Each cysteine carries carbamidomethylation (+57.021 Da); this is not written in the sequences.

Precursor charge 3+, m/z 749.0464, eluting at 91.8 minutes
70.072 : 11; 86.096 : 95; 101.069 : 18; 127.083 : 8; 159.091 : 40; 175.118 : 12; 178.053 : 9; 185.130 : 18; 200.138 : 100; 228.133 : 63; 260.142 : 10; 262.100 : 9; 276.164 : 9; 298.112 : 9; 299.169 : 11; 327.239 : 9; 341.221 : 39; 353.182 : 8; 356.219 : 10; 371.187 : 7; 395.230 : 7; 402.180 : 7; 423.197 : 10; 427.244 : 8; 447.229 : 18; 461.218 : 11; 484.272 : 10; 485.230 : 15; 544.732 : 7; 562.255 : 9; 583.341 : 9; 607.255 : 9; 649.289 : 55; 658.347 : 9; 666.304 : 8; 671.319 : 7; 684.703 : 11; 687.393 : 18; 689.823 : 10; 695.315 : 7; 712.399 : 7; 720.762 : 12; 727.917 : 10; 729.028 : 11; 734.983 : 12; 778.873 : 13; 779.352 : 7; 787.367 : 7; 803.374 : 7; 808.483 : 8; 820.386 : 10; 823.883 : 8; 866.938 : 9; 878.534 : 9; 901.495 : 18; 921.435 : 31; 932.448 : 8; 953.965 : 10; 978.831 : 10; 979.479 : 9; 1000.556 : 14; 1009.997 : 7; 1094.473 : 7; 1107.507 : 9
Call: NILELAGIQDAWTK[Carbamyl]SDGNTR 90%
Precursor mass error: +1.7 ppm | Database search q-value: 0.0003 | Residues the ladder does not order: N1-I2, E4-L5, A6-A11, G17-N18
Peak labels:
immonium L/I: 86.096
immonium Q: 101.069
immonium W: 159.091
y1: 175.118
a2: 200.138
b2: 228.133
y2: 276.164
internal GIQ: 299.169
b3: 341.221
internal ILE: 356.219
y7-NH3++: 402.180
y4: 447.229
y8++: 461.218
y5: 562.255
b5: 583.341
y6: 649.289
y14-H2O++: 787.367
y7: 820.386
y8: 921.435
y9: 1107.507

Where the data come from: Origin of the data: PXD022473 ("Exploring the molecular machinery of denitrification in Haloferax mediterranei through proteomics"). organism=Haloferax mediterranei ATCC 33500. Sample conditions: strain: R-4 (ATCC 33500); material: membrane fraction (detergent micelles); genotype: wild type; treatment: anaerobic with 50 mM nitrate (denitrifying); time: 6 days anaerobic incubation; medium: 20% salt water with 0.5% yeast extract; extract: Triton X-100 solubilised membrane proteins; method: reversed-phase peptide LC, positive ESI QTOF, Auto MS/MS. Peptides were produced with trypsin as the protease. Fragmentation used: CID.